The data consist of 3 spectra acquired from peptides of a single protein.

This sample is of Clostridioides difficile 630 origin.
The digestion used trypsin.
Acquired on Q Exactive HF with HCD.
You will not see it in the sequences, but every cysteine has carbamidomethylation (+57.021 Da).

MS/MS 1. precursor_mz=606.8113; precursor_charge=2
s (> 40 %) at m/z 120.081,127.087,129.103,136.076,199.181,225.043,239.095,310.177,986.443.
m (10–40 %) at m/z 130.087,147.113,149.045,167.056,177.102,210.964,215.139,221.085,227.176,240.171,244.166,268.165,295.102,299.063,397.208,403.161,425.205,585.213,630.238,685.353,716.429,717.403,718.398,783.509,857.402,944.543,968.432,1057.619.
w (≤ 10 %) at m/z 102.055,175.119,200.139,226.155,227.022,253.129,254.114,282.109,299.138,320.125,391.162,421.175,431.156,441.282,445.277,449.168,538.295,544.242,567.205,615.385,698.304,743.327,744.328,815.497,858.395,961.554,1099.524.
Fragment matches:
Imm-E 102.055
Imm-F 120.081
y1-H2O 129.103
y1-NH3 130.087
Imm-Y 136.076
y1 147.113
a2 199.181
b2 227.176
y2 310.177
internal GDF 320.125
y3 425.205
internal EGDF 449.168
y4 538.295
y5 685.353
y7 857.402
y8-H2O 968.432
y8 986.443
y9 1099.524
Best hit: LLEGDFIDYK
Confidence: confident, 99%

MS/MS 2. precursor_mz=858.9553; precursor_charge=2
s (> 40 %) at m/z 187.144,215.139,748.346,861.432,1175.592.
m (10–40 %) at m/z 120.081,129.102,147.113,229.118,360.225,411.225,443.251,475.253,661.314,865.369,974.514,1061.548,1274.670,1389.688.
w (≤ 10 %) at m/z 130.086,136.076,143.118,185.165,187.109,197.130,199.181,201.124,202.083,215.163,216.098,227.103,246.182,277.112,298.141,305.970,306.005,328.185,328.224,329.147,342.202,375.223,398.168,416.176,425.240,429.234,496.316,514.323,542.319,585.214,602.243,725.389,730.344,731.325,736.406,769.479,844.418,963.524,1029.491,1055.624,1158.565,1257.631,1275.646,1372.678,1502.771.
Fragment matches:
y1-H2O 129.102
y1-NH3 130.086
y1 147.113
a2 187.144
b2-H2O 197.130
internal SL 201.124
internal NS 202.083
b2 215.139
internal ID 229.118
y2 246.182
internal IDV 328.185
b3 328.224
internal DVN 329.147
internal LID 342.202
y3 360.225
internal DVNS 416.176
b4-H2O 425.240
b4 443.251
y4 475.253
a5 514.323
b5 542.319
y6 661.314
b7-H2O 725.389
y7-H2O 730.344
y7-NH3 731.325
y7 748.346
y8 861.432
y9 974.514
y10 1061.548
y11-NH3 1158.565
y11 1175.592
y12-NH3 1257.631
y12 1274.670
y13 1389.688
y14 1502.771
Best hit: TLIDVNSLLSGEDNVK
Confidence: confident, 99%

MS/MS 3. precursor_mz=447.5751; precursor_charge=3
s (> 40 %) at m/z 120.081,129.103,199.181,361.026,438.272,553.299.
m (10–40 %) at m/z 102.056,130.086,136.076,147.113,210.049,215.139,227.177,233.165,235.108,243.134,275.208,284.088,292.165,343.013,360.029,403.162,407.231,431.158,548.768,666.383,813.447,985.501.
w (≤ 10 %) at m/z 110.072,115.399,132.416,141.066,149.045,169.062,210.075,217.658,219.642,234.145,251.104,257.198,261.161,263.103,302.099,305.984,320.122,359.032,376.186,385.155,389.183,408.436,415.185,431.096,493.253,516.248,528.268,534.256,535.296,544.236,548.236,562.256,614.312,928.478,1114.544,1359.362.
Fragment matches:
Imm-E 102.056
Imm-F 120.081
y1-H2O 129.103
y1-NH3 130.086
Imm-Y 136.076
y1 147.113
a2 199.181
internal LE-CO 215.139
y3^2 219.642
b2 227.177
internal FI-CO 233.165
internal DF-CO 235.108
internal LE 243.134
y2-H2O 257.198
internal FI 261.161
internal DF 263.103
y2 275.208
internal EGD-H2O 284.088
internal YK 292.165
internal EGD 302.099
internal GDF 320.122
internal DFI 376.186
y6^2 407.231
internal LEGD 415.185
y3 438.272
y8^2 493.253
b5 528.268
y9-H2O^2 548.768
y4 553.299
y10^2 614.312
y5 666.383
y6 813.447
y7 928.478
y8 985.501
y9 1114.544
Best hit: LLEGDFIDYKK
Confidence: confident, 99%

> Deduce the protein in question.
Beta sliding clamp (dnaN, Q18C88).

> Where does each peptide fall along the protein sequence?
TLIDVNSLLSGEDNVK (198-213), LLEGDFIDYK (234-243), LLEGDFIDYKK (234-244).

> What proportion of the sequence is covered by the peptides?
Residue count: 27 covered of 368 total (7%).